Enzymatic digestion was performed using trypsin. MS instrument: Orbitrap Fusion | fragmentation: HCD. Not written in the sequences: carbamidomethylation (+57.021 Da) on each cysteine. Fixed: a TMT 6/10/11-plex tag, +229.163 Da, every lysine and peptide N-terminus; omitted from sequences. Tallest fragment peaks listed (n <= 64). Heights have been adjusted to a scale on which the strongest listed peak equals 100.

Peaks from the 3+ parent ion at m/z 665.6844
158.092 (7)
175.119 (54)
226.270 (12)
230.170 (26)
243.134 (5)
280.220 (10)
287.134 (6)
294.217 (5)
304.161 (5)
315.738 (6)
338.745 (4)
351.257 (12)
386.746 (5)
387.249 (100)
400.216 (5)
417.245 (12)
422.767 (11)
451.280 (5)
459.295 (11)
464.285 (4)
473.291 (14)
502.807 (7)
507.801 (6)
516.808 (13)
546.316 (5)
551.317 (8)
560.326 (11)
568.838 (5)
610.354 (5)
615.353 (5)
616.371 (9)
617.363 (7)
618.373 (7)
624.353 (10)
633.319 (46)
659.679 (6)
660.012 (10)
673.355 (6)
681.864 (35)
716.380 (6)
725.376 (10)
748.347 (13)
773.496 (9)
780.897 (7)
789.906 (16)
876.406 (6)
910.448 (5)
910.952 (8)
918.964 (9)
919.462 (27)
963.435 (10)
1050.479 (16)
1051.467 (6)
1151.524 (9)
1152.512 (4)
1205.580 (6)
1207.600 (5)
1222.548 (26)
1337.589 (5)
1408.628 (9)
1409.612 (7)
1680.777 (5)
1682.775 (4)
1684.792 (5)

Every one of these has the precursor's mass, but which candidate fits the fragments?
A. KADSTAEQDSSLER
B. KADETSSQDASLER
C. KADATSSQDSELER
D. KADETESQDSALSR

Best fit: C
Matched b and y ions per candidate: 13 for A, 11 for B, 23 for C and 8 for D.

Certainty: 99%
Annotated peaks: y1 +R = 175.12, y2 +E = 304.16, y3 +L = 417.25, y5 +SE = 633.32, y6 +D = 748.35, y7 +Q = 876.41, y8 +S = 963.44, y9 +S = 1050.48, y10 +T = 1151.52, y11 +A = 1222.55, y12 +D = 1337.59, y13 +A = 1408.63, b1^2+ +K = 294.22, b3 +AD = 773.50, b3^2+ = 387.25, b4^2+ +A = 422.77, b5^2+ +T = 473.29, b6^2+ +S = 516.81, b7^2+ +S = 560.33, b8^2+ +Q = 624.35, b9^2+ +D = 681.86, b10^2+ +S = 725.38, b11^2+ +E = 789.91, y1-NH3 = 158.09, y2-NH3 = 287.13, y3-NH3 = 400.22, b5-H2O^2+ = 464.29, b6-H2O^2+ = 507.80, b7-H2O^2+ = 551.32, b8-H2O^2+ = 615.35, b9-NH3^2+ = 673.36, b10-H2O^2+ = 716.38, b11-H2O^2+ = 780.90, precursor-H2O^3+ = 659.68, precursor-NH3^3+ = 660.01, int(EL) = 243.13, intact tag = 230.17